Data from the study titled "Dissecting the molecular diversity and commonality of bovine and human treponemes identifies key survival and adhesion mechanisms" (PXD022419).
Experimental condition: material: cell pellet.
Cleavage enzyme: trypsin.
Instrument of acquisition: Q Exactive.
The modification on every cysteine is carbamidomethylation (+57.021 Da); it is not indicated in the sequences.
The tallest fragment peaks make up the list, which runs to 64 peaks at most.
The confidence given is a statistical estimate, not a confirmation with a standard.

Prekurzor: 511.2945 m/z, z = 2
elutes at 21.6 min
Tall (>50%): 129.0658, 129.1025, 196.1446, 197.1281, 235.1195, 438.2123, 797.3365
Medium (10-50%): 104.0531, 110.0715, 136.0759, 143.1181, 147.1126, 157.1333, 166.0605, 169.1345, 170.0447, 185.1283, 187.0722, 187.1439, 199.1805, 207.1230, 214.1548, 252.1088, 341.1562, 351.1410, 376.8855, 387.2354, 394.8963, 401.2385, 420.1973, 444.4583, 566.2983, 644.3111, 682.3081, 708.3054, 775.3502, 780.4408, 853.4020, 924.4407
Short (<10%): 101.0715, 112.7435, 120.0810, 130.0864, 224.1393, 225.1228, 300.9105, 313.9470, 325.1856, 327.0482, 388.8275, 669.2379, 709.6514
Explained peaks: 341.1562: y3 +HNA, 438.2123: y4 +P, 566.2983: y5 +K, 780.4408: y7 +TI, 187.0722: y2-NH3, 420.1973: y4-H2O, 224.1393: b2-H2O, 225.1228: b2-NH3, 325.1856: b3-H2O, 401.2385: b7-NH3^2+, 101.0715: a1, 214.1548: a2, 110.0715: imm. H
Ranked matches:
* QITIKPHNA 99%
Modified residues: none; Elemental formula: C45H76N14O13; Theoretical neutral mass: 1020.5716 Da; Error: +2.8 ppm; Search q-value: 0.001; Measured neutral mass: 1020.574 Da